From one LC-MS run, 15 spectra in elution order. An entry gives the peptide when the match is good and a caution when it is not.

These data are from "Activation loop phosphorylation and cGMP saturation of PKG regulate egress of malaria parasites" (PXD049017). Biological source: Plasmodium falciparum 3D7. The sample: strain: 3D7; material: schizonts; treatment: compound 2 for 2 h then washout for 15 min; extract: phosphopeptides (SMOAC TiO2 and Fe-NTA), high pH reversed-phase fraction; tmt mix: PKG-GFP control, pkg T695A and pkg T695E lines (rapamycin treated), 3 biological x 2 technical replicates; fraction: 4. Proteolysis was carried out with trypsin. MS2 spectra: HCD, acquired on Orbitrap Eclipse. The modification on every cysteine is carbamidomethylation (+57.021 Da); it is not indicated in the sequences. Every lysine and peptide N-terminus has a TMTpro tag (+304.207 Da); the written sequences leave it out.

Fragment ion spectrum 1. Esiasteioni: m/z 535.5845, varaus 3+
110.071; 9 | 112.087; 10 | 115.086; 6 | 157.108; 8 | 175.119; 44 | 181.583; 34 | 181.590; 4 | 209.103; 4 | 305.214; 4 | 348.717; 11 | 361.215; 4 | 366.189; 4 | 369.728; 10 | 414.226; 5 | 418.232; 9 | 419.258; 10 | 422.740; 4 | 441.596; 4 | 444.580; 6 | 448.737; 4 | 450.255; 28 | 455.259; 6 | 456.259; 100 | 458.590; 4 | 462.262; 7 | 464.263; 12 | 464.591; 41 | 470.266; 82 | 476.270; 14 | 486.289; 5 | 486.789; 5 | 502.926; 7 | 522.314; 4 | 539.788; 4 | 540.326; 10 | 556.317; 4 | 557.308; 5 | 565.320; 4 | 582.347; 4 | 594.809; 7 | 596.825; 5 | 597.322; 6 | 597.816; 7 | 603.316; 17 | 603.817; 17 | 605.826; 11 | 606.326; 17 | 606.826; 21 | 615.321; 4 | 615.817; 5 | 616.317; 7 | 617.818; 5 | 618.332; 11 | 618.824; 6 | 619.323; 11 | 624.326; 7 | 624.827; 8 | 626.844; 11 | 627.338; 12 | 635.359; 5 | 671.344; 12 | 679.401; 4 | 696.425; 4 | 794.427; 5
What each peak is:
110.071: imm(H)
112.087: imm(R-NH3)
157.108: y1-H2O
175.119: y1
305.214: tag ion
414.226: b4^2
419.258: b1
448.737: b5-H3PO4^2
502.926: precursor-H3PO4^3
556.317: b2
671.344: b3
Candidates:
  NHDRS(ph)LS(ph)RR (highly likely)
Error: +0.7 ppm; Organism: Plasmodium falciparum; Residues the ladder does not order: S5-R8

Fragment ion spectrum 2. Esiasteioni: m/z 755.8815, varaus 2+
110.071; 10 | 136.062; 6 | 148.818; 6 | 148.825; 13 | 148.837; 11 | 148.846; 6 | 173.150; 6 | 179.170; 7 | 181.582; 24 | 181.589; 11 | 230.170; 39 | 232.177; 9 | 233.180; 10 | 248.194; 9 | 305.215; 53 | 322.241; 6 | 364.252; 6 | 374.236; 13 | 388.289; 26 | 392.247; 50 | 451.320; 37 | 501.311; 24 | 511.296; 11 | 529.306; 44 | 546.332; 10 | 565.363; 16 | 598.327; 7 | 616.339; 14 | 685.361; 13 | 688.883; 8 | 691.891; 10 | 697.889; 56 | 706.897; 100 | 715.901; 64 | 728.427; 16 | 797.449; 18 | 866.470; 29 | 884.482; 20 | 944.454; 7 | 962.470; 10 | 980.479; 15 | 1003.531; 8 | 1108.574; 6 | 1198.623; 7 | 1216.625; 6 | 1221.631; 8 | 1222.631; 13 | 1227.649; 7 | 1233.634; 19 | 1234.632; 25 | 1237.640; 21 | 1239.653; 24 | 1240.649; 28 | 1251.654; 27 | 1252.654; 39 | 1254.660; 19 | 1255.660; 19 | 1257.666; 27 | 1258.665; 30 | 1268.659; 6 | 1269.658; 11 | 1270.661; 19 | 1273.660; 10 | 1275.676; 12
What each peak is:
110.071: imm(H)
305.215: tag ion
364.252: a1
392.247: b1
451.320: y1
501.311: a2
511.296: b2-H2O
529.306: b2
565.363: y2
598.327: b3-H2O
616.339: b3
685.361: b4-H3PO4
706.897: precursor-H3PO4^2
728.427: y3
797.449: y4-H3PO4
884.482: y5-H3PO4
962.470: b6-H3PO4
Candidates:
  SHSS(ph)YNK (almost certain)
Error: +0.7 ppm; Organism: Plasmodium falciparum; Residues the ladder does not order: none

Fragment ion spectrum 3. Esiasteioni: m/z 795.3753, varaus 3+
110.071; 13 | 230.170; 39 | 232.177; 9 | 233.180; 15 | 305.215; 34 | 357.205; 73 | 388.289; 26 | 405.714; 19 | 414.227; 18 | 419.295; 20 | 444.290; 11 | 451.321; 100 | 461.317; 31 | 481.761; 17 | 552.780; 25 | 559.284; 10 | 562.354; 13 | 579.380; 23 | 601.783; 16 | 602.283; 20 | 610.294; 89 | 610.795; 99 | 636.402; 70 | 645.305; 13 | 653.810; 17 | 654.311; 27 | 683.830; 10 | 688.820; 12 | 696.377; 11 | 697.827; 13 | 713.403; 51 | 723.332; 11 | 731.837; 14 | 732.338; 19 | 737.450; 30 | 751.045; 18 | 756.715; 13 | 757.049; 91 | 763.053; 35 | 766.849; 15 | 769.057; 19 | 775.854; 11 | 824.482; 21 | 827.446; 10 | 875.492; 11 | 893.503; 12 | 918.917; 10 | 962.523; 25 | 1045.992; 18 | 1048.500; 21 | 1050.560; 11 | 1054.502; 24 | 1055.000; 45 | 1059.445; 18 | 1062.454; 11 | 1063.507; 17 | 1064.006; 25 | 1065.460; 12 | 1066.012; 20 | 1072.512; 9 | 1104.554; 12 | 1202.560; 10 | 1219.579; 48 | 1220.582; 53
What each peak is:
110.071: imm(H)
305.215: tag ion
357.205: b3^2
405.714: b4-NH3^2
414.227: b4^2
451.321: y1
461.317: b1
552.780: b6^2
562.354: y2-NH3
579.380: y2
601.783: b7-NH3^2
602.283: b7-NH3^2 13C
610.294: b7^2
610.795: b7^2 13C
636.402: y3
653.810: b8^2
654.311: b8^2 13C
696.377: b3-NH3
713.403: b3
731.837: b10-H3PO4^2
732.338: b10-H3PO4^2 13C
737.450: y4
824.482: y5
827.446: b4
893.503: y6-H3PO4
1104.554: b6
1202.560: b7-NH3
1219.579: b7
1220.582: b7 13C
Candidates:
  RHDNYNDSSS(ph)STGQK (highly likely)
  RHDNYNDSS(ph)SSTGQK (less likely)
Error: -0.4 ppm; Organism: Plasmodium falciparum; Residues the ladder does not order: H2-D3, Y5-N6, S9-S10

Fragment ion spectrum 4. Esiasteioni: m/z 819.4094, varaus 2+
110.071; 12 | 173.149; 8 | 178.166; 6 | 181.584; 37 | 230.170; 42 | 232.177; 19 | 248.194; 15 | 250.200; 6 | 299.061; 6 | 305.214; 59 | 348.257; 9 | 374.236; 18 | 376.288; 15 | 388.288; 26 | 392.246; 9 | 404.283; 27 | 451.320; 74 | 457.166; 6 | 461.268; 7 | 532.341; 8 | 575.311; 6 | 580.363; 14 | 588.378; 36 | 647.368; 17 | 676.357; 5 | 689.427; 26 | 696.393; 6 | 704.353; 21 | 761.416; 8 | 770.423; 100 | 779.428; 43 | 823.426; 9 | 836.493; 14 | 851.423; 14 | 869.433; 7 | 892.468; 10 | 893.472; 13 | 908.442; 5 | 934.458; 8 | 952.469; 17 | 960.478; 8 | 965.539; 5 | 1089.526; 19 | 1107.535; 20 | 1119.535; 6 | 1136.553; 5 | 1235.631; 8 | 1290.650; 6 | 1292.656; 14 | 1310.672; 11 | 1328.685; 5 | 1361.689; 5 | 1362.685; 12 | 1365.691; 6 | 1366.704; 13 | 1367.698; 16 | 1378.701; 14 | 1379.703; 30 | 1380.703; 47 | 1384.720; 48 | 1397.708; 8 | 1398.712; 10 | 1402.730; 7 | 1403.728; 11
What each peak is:
110.071: imm(H)
305.214: tag ion
392.246: b1
451.320: y1
461.268: b2-H3PO4
575.311: b3-H3PO4
588.378: y2
689.427: y3
704.353: b4-H3PO4
770.423: precursor-H3PO4^2
836.493: y4
851.423: b5-H3PO4
952.469: b6-H3PO4
965.539: y5
1089.526: b7-H3PO4
Candidates:
  SS(ph)NEFTHK (highly likely)
  S(ph)SNEFTHK (less likely)
Error: -4.0 ppm; Organism: Plasmodium falciparum; Residues the ladder does not order: S2-N3

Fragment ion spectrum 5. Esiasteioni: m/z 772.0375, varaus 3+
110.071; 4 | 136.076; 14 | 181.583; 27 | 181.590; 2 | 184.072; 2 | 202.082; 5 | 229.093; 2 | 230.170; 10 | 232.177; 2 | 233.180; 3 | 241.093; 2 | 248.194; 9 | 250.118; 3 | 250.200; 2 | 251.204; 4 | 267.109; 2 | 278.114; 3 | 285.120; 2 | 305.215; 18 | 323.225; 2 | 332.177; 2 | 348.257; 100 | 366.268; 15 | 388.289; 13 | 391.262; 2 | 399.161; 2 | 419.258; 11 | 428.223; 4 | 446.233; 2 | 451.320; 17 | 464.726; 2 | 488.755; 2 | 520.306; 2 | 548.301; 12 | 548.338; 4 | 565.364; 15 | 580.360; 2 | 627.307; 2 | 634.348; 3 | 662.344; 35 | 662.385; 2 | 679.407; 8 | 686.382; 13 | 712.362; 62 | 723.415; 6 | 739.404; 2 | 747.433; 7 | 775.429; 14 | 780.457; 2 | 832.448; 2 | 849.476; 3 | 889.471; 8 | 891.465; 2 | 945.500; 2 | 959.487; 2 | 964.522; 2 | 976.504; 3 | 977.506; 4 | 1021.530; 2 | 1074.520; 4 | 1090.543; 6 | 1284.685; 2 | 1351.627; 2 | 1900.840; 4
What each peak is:
136.076: imm(Y)
305.215: tag ion
391.262: a1
419.258: b1
451.320: y1
520.306: a2
548.301: b2
548.338: y2-NH3
565.364: y2
634.348: a3
662.344: b3
662.385: y3-NH3
679.407: y3
747.433: a4
775.429: b4
780.457: y4
849.476: y5-H3PO4
889.471: b5
976.504: b6
977.506: b6 13C
1090.543: b7
Candidates:
  NENINSNYNS(ph)TNNK (highly likely)
Error: +1.0 ppm; Organism: Plasmodium falciparum; Residues the ladder does not order: Y8-S10

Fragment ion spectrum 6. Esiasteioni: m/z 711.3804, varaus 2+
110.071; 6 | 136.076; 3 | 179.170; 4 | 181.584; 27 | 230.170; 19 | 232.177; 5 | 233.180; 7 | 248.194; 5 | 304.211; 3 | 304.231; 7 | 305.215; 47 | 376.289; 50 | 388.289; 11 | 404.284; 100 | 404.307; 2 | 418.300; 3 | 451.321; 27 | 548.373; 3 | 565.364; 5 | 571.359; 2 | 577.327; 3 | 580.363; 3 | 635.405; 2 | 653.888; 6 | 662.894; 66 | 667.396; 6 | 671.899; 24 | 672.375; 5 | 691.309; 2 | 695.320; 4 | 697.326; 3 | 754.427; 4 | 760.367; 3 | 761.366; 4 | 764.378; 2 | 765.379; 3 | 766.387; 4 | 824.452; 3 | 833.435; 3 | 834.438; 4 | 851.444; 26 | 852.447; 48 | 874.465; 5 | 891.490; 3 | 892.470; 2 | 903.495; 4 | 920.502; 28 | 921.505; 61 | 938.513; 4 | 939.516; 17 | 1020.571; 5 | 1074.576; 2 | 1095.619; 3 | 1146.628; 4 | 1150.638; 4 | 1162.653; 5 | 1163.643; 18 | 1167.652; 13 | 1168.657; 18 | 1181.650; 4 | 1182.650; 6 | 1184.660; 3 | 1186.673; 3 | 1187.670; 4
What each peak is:
305.215: tag ion
376.289: a1
404.284: b1
451.321: y1
580.363: y2
667.396: y3
754.427: y4
920.502: y6-H3PO4
Candidates:
  VPS(ph)SSEK (highly likely)
Error: +0.2 ppm; Organism: Plasmodium falciparum; Residues the ladder does not order: P2-S3

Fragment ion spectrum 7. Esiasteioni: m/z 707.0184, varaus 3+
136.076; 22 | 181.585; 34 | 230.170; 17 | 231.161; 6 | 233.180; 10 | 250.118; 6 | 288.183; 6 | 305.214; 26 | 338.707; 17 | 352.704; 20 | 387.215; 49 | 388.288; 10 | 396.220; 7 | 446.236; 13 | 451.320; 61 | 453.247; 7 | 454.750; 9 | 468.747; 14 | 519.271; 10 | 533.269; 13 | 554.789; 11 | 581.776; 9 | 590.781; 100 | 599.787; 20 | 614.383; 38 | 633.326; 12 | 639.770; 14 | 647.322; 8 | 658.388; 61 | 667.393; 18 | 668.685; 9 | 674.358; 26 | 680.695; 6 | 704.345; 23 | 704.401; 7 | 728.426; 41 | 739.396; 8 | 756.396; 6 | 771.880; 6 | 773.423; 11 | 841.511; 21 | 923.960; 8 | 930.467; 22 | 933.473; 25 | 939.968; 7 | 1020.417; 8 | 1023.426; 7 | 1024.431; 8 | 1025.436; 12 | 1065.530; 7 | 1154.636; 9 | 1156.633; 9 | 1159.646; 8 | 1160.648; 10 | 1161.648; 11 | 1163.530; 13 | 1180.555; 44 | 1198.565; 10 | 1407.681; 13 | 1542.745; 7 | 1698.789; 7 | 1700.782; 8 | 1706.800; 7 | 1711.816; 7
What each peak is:
136.076: imm(Y)
231.161: b1^2
288.183: b2^2
305.214: tag ion
352.704: b3^2
387.215: b4-H3PO4^2
451.320: y1
468.747: b5-H3PO4^2
533.269: b6-H3PO4^2
590.781: b7-H3PO4^2
614.383: y2
639.770: b7^2
647.322: b8-H3PO4^2
674.358: precursor-H3PO4^3
704.345: b9-H3PO4^2
704.401: b3
728.426: y3
773.423: b4-H3PO4
841.511: y4
1065.530: b6-H3PO4
1180.555: b7-H3PO4
1407.681: b9-H3PO4
Candidates:
  RNES(ph)YEDINYK (almost certain)
Error: +2.5 ppm; Organism: Plasmodium falciparum; Residues the ladder does not order: S4-D7

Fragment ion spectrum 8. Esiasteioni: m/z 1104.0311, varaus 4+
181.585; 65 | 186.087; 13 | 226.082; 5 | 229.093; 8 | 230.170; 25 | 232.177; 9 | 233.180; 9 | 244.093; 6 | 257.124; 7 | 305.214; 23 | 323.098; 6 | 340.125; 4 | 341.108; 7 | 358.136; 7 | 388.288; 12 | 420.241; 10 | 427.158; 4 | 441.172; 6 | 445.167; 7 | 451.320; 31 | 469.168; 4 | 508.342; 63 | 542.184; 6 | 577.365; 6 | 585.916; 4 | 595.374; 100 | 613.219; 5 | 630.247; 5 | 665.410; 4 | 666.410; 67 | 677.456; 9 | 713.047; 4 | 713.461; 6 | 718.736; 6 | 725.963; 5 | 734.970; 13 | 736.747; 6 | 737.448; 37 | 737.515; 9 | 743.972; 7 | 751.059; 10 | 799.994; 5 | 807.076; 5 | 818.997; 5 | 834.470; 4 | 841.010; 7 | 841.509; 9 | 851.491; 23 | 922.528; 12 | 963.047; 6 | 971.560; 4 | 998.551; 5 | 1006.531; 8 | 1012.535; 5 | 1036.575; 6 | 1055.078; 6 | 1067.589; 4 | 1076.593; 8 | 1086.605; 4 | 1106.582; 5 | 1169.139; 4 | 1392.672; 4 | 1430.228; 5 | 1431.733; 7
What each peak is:
186.087: int(AN)
226.082: int(EN-H2O)
229.093: int(NN)
244.093: int(EN)
257.124: int(ANA)
305.214: tag ion
340.125: int(ENN-H2O)
358.136: int(ENN)
451.320: y1
508.342: y2
577.365: y3-H2O
595.374: y3
666.410: y4
677.456: b4-H3PO4^2
734.970: b5-H3PO4^2
737.448: y5
737.515: b1
834.470: y6-NH3
851.491: y6
922.528: y7
971.560: b9-H3PO4^2
1036.575: y8
Candidates:
  KKT(ph)TDETENNNVENNEANGDS(ph)NANAASGK (less likely)
  KKTT(ph)DETENNNVENNEANGDS(ph)NANAASGK (less likely)
  KKT(ph)TDET(ph)ENNNVENNEANGDSNANAASGK (less likely)
  KKTT(ph)DET(ph)ENNNVENNEANGDSNANAASGK (less likely)
Organism: Plasmodium falciparum

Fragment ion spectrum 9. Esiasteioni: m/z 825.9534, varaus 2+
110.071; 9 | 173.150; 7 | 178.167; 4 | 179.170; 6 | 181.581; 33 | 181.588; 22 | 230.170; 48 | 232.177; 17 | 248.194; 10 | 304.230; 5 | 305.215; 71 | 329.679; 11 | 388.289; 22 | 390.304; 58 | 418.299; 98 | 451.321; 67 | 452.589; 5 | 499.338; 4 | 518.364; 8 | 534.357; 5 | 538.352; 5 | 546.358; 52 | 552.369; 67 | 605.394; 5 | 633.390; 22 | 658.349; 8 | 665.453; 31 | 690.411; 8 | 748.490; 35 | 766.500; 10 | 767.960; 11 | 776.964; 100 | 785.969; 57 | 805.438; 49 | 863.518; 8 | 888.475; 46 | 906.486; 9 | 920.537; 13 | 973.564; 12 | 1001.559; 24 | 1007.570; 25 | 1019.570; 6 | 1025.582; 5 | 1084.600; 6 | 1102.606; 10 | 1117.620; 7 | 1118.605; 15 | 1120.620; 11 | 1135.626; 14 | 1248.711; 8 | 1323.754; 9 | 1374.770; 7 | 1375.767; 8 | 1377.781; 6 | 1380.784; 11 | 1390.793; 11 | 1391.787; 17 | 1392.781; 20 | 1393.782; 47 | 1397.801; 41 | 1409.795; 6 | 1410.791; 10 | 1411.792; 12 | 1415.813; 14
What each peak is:
305.215: tag ion
390.304: a1
418.299: b1
451.321: y1
518.364: a2
534.357: y2-H2O
546.358: b2
552.369: y2
605.394: a3
633.390: b3
665.453: y3
690.411: b4
748.490: y4-H3PO4
776.964: precursor-H3PO4^2
805.438: b5
863.518: y5-H3PO4
888.475: b6-H3PO4
920.537: y6-H3PO4
1001.559: b7-H3PO4
1007.570: y7-H3PO4
1102.606: b8-H3PO4
1135.626: y8-H3PO4
Candidates:
  IQSGDT(ph)ITK (highly likely)
  IQSGDTIT(ph)K (less likely)
Error: +2.2 ppm; Organism: Plasmodium falciparum; Residues the ladder does not order: none

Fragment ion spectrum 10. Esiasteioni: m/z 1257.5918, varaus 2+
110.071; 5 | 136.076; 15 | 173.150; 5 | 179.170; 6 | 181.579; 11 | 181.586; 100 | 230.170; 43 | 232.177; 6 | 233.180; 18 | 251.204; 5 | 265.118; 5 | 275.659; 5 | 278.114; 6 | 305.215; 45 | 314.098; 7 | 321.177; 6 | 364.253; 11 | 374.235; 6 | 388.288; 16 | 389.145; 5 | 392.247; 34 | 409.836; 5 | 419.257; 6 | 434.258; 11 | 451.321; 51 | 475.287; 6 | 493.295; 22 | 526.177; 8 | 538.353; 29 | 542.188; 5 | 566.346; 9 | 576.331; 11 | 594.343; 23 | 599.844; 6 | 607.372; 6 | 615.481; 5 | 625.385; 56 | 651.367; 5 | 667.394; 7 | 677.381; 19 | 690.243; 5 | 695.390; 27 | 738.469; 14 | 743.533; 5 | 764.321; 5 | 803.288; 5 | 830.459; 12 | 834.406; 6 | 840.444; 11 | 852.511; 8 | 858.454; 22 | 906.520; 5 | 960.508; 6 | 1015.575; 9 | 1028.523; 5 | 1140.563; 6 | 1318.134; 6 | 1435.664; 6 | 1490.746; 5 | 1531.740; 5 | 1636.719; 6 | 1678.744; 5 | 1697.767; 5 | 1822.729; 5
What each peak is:
136.076: imm(Y)
265.118: int(TY)
278.114: int(YN)
305.215: tag ion
364.253: a1
392.247: b1
451.321: y1
475.287: b2-H2O
493.295: b2
538.353: y2
566.346: a3
576.331: b3-H2O
594.343: b3
607.372: y3-H2O
625.385: y3
667.394: a4
677.381: b4-H2O
695.390: b4
738.469: y4
830.459: a5
840.444: b5-H2O
852.511: y5
858.454: b5
1015.575: y6
1028.523: b7-H3PO4
1678.744: b12-H3PO4
Candidates:
  STTTYTS(ph)EDEYNISSK (about even)
  STTTYT(ph)SEDEYNISSK (about even)
Organism: Plasmodium falciparum

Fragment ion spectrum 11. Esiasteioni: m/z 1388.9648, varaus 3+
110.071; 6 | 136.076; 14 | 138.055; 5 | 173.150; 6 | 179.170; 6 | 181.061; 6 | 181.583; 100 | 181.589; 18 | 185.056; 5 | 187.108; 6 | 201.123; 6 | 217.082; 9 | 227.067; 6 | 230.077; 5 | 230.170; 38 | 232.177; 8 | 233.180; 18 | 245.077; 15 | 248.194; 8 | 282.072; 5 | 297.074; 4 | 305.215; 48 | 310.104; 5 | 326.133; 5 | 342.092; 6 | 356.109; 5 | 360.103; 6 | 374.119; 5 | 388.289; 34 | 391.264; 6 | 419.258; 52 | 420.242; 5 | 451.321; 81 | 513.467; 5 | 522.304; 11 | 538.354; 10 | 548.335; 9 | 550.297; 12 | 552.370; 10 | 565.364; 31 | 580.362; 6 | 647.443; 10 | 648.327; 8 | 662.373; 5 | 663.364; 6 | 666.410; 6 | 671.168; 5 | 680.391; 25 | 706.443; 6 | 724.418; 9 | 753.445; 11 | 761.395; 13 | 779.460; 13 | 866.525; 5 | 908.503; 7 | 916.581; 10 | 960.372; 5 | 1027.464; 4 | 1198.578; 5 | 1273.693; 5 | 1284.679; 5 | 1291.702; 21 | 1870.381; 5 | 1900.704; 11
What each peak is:
136.076: imm(Y)
305.215: tag ion
391.264: a1
419.258: b1
451.321: y1
552.370: y2
648.327: b3
663.364: int(DKD)
666.410: y3
753.445: y4
866.525: y5
1027.464: b6
1284.679: y9-H3PO4
Candidates:
  NNDTYDDQDKDEQYVDTDDS(ph)FSLSNTK (about even)
  NNDTYDDQDKDEQYVDTDDSFS(ph)LSNTK (less likely)
  NNDTYDDQDKDEQY(ph)VDTDDSFSLSNTK (less likely)

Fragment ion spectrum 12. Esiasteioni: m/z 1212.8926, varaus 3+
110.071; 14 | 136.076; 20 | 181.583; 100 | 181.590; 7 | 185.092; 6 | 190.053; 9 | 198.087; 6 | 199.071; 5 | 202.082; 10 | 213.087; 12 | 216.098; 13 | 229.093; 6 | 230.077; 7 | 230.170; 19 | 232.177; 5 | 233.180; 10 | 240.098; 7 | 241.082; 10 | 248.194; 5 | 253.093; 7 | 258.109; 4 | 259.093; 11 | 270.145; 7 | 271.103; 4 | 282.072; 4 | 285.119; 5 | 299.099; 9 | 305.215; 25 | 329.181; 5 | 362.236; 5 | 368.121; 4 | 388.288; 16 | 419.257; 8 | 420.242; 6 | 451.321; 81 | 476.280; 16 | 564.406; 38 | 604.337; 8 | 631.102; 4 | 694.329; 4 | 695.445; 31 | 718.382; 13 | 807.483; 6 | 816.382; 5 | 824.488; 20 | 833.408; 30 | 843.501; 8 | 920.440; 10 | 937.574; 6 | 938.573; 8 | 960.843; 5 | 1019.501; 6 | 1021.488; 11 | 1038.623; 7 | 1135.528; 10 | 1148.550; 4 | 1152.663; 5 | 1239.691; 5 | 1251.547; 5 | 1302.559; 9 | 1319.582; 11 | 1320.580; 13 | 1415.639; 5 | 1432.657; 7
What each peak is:
136.076: imm(Y)
198.087: int(TN-H2O)
202.082: int(SN)
216.098: int(TN)
229.093: int(NN)
230.077: int(ND)
305.215: tag ion
329.181: int(NTL)
362.236: b1
451.321: y1
476.280: b2
564.406: y2
604.337: b3
695.445: y3
718.382: b4
816.382: b5-NH3
824.488: y4
833.408: b5
920.440: b6
937.574: y5
1021.488: b7
1038.623: y6
1135.528: b8
1152.663: y7
1239.691: y8
1319.582: b10-H3PO4
1320.580: b10-H3PO4 13C
1432.657: b11-H3PO4
Candidates:
  GNQNDSTNDS(ph)IYNTSSNNSSNTLEMLK (about even)
  GNQNDSTNDSIYNTS(ph)SNNSSNTLEMLK (less likely)
  GNQNDSTNDSIYNTSS(ph)NNSSNTLEMLK (less likely)
  GNQNDSTNDSIYNTSSNNS(ph)SNTLEMLK (less likely)
Organism: Plasmodium falciparum

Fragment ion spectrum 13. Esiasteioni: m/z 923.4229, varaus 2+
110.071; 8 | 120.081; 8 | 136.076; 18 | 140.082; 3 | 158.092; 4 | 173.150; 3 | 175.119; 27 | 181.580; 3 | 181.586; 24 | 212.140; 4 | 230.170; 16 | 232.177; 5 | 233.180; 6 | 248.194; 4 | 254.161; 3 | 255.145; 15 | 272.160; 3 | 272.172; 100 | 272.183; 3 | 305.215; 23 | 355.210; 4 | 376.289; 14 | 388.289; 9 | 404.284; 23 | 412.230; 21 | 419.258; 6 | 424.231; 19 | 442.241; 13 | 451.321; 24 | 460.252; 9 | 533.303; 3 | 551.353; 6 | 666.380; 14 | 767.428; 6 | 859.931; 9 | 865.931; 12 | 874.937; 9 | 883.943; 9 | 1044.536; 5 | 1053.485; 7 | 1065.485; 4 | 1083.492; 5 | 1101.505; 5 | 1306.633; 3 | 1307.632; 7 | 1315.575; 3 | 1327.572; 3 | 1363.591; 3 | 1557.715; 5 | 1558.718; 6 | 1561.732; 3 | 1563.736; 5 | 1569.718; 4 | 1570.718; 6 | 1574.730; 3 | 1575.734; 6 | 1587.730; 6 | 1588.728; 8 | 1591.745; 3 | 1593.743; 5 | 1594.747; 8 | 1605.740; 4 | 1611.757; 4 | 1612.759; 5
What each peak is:
120.081: imm(F)
136.076: imm(Y)
158.092: y1-NH3
175.119: y1
254.161: y2-H2O
255.145: y2-NH3
272.172: y2
305.215: tag ion
355.210: y3-H3PO4
376.289: a1
404.284: b1
442.241: y4-H3PO4
551.353: b2
666.380: b3
767.428: b4
1044.536: b6
1306.633: b8
Candidates:
  VFDTYNFDST(ph)PR (highly likely)
Error: +0.3 ppm; Organism: Plasmodium falciparum; Residues the ladder does not order: Y5-N6, F7-D8, S9-T10

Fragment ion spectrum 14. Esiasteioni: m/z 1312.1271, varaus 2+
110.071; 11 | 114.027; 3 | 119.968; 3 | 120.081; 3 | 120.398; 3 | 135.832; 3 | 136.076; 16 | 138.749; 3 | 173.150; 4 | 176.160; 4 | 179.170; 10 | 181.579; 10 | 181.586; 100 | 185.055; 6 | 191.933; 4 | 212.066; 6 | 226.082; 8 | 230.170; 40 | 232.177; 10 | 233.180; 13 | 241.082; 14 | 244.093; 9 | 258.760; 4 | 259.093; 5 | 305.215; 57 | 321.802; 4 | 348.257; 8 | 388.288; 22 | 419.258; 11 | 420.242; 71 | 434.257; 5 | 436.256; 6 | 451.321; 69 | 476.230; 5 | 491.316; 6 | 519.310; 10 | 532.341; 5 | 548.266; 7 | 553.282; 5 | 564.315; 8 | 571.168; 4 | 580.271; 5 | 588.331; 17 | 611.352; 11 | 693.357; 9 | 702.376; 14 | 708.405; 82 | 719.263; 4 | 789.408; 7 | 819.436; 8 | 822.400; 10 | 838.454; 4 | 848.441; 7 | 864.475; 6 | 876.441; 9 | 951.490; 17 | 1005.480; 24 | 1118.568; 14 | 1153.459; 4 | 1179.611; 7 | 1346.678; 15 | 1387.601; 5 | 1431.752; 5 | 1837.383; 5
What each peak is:
226.082: int(NE-H2O)
244.093: int(NE)
305.215: tag ion
420.242: b1
451.321: y1
491.316: a2
519.310: b2
588.331: b3-H3PO4
611.352: y2
702.376: b4-H3PO4
708.405: y3
789.408: b5-H3PO4
819.436: y4-H2O
876.441: b6-H3PO4
951.490: y5
1005.480: b7-H3PO4
1118.568: b8-H3PO4
1179.611: y7
1346.678: b10-H3PO4
Candidates:
  DVS(ph)NSSELLDLDNEPCK (more likely than not)
  DVSNS(ph)SELLDLDNEPCK (less likely)
  DVSNSS(ph)ELLDLDNEPCK (less likely)
Organism: Plasmodium falciparum

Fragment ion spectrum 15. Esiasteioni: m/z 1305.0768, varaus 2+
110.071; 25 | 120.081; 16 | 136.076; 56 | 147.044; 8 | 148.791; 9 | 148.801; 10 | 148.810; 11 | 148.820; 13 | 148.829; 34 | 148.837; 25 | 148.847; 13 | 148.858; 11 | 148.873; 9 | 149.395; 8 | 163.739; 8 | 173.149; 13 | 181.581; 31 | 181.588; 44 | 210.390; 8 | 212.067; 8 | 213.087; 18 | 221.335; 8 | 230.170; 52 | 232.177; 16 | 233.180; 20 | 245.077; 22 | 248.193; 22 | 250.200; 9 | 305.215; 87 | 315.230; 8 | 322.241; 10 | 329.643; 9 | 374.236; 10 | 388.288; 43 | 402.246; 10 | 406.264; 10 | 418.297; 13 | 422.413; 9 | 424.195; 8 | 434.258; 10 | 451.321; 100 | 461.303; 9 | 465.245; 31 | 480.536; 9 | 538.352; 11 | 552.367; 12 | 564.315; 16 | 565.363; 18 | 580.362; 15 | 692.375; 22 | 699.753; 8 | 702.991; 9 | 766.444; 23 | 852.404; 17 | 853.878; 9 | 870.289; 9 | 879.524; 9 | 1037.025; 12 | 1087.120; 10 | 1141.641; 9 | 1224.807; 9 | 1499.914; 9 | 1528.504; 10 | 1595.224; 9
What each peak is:
305.215: tag ion
451.321: y1
465.245: b1
564.315: b2
580.362: y2
692.375: b3
766.444: y3
852.404: b4
879.524: y4
Candidates:
  CVQCTS(ph)DNS(ph)VDIWEK (less likely)
  CVQCT(ph)S(ph)DNSVDIWEK (less likely)
  CVQCT(ph)SDNS(ph)VDIWEK (less likely)
Organism: Plasmodium falciparum